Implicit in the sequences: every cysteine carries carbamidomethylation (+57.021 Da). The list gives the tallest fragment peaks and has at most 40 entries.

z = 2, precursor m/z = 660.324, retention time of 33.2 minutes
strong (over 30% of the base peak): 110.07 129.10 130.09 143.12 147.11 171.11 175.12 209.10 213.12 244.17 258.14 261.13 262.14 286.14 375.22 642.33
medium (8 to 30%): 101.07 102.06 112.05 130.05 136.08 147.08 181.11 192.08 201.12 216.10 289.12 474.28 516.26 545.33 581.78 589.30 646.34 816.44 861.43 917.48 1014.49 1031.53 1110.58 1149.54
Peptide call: GISSNSQTSDVPK [90%]
Chemical formula: C53H90N16O23 | Calculated mass: 1318.6365 Da | From protein: RING-type E3 ubiquitin transferase (CELE_H05L14.2, A0A1T5HUI7) | Organism: Caenorhabditis elegans
Ion assignments:
| m/z | ion |
|---|---|
| 130.09 | y1-NH3 |
| 143.12 | a2 |
| 244.17 | y2 |
| 147.11 | y1 |
| 129.10 | y1-H2O |
| 171.11 | b2 |
| 258.14 | b3 |
| 101.07 | imm. Q |
| 1149.54 | y11 |
| 861.43 | y8 |
| 646.34 | y6 |

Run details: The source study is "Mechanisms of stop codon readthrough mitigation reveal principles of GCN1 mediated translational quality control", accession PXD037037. The study's record names Caenorhabditis elegans and Homo sapiens. Digestion protease: trypsin. How were the spectra acquired? On Q Exactive HF, using HCD.